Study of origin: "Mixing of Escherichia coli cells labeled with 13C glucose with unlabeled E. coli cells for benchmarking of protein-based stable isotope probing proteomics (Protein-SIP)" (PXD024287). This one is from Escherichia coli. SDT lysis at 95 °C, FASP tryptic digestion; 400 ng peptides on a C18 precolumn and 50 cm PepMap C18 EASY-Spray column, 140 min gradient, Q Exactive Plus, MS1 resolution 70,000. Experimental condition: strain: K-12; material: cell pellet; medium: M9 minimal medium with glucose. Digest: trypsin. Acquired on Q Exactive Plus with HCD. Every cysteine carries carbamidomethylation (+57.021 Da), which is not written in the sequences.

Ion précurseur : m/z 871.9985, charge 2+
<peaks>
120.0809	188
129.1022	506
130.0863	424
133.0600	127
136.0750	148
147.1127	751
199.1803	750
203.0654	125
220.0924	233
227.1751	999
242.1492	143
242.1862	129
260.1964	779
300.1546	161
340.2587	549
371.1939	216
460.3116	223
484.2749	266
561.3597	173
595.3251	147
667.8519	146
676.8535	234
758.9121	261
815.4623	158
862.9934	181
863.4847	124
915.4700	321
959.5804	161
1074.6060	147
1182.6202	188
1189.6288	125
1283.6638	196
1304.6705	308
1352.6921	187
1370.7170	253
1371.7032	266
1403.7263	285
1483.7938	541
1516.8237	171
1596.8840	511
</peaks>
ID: ILLVDDDRELTSLLK
Conf.: 0.99
PTMs: none; Elemental formula: C77H135N19O26; Theoretical neutral mass: 1741.9826 Da; Precursor mass error: -0.1 ppm; Explained intensity: 80%; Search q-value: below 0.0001; Source protein: Transcriptional regulatory protein CpxR (cpxR, P0AE89); Position in protein: 4-18; Organism: Escherichia coli; Neutral mass: 1741.982 Da; Residues whose order the peaks leave open: R8-L10
Ions assigned:
<peaks>
120.0809	188 [none]
129.1022	506 [y1-H2O]
130.0863	424 [y1-NH3]
133.0600	127 [none]
136.0750	148 [none]
147.1127	751 [y1]
199.1803	750 [a2]
203.0654	125 [none]
220.0924	233 [none]
227.1751	999 [b2]
242.1492	143 [none]
242.1862	129 [y2-H2O]
260.1964	779 [y2]
300.1546	161 [none]
340.2587	549 [b3]
371.1939	216 [none]
460.3116	223 [y4]
484.2749	266 [none]
561.3597	173 [y5]
595.3251	147 [y10 2+]
667.8519	146 [none]
676.8535	234 [b12-H2O 2+]
758.9121	261 [y13 2+]
815.4623	158 [y14 2+]
862.9934	181 [precursor-H2O 2+]
863.4847	124 [precursor-NH3 2+]
915.4700	321 [none]
959.5804	161 [y8]
1074.6060	147 [y9]
1182.6202	188 [b10]
1189.6288	125 [y10]
1283.6638	196 [b11]
1304.6705	308 [y11]
1352.6921	187 [b12-H2O]
1370.7170	253 [b12]
1371.7032	266 [none]
1403.7263	285 [y12]
1483.7938	541 [b13]
1516.8237	171 [y13]
1596.8840	511 [b14]
</peaks>